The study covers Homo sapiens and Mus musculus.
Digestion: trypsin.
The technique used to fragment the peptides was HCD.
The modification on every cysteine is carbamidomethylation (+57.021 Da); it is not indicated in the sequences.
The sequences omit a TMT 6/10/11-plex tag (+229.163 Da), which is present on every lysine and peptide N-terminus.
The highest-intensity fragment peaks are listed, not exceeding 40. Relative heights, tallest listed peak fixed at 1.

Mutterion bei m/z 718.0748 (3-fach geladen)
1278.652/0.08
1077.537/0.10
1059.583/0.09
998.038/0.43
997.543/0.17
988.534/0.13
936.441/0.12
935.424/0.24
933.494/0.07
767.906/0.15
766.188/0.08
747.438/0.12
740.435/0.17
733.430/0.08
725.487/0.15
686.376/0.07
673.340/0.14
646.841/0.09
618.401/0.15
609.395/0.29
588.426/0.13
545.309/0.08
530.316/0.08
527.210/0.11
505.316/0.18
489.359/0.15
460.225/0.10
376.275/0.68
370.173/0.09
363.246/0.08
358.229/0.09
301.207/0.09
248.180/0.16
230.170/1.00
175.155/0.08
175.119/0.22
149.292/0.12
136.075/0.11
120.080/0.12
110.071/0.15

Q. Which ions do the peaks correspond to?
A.
y1 +K: 376.28
y2 +E: 505.32
y3 +L: 618.40
y4 +E: 747.44
y6 2+ +KI: 609.40
y8 2+ +FD: 740.44
b1 +A: 301.21
b4 +QED: 673.34
b6 +FD: 935.42
b7 2+ +K: 646.84
b9 2+ +IE: 767.91
a3: 530.32
imm(F): 120.08
intact tag: 230.17

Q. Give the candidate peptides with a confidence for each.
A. AQEDFDKIELEK
Match confidence: almost certain, 99%

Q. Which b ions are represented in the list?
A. b1, b4, b6, b7 and b9.

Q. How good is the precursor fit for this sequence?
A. The calculated m/z is 718.0750, so the error is -0.3 ppm.